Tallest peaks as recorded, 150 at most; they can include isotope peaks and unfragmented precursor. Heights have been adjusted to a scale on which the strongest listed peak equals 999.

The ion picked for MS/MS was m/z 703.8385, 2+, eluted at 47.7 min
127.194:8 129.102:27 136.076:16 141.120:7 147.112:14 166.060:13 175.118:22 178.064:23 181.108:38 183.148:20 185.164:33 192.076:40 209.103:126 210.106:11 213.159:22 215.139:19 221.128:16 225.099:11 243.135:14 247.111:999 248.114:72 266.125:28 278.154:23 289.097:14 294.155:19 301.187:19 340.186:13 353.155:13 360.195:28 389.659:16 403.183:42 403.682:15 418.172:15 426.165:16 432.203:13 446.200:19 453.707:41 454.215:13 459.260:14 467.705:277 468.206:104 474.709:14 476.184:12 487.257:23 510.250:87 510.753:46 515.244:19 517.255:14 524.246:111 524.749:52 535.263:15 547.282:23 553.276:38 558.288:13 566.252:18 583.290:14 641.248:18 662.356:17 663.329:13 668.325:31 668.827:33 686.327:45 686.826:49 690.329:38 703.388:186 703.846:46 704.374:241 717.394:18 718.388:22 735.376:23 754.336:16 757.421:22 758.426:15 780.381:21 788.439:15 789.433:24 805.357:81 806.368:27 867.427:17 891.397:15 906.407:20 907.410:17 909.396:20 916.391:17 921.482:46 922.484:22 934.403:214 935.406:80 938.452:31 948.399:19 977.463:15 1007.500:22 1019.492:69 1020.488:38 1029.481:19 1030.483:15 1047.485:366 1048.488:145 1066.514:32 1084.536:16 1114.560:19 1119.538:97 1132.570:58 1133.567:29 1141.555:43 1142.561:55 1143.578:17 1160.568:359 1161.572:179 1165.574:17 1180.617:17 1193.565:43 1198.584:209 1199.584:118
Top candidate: VGHSTAHDEIIPM (prob. 99%)
Elemental formula: C60H95N17O20S
Mass error: -2.5 ppm
Cleavages seen: 7 of 12
Protein's organism: Homo sapiens
Peptide ends: one end was not made by the enzyme
Order taken from the database: V1-H3, S4-A6, P12-M13
Ion assignments: 129.102 is a2 | 181.108 is internal-AH-CO | 209.103 is internal-AH | 210.106 is internal-AH 13C | 215.139 is internal-EI-CO | 225.099 is internal-HS | 243.135 is internal-EI | 247.111 is y2 | 248.114 is y2 13C | 294.155 is b3 | 360.195 is y3 | 403.183 is b8²⁺ | 403.682 is b8²⁺ 13C | 454.215 is y8-H2O²⁺ | 467.705 is b9²⁺ | 468.206 is b9²⁺ 13C | 515.244 is b10-H2O²⁺ | 524.246 is b10²⁺ | 524.749 is b10²⁺ 13C | 535.263 is b6-H2O | 553.276 is b6 | 690.329 is b7 | 805.357 is b8 | 806.368 is b8 13C | 906.407 is a9 | 907.410 is a9 13C | 916.391 is b9-H2O | 934.403 is b9 | 935.406 is b9 13C | 1019.492 is a10 | 1020.488 is a10 13C | 1029.481 is b10-H2O | 1030.483 is b10-H2O 13C | 1047.485 is b10 | 1048.488 is b10 13C | 1132.570 is a11 | 1133.567 is a11 13C | 1142.561 is b11-H2O | 1160.568 is b11 | 1161.572 is b11 13C

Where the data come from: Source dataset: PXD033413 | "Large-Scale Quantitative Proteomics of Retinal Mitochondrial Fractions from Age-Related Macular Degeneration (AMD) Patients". Taxonomy: Homo sapiens. Sample details: material: retinal pigment epithelium, organelle-enriched fraction; clinical group: early AMD (Minnesota Grading System stage 2). Digestion: trypsin. What were the spectra measured on? Orbitrap Fusion Lumos.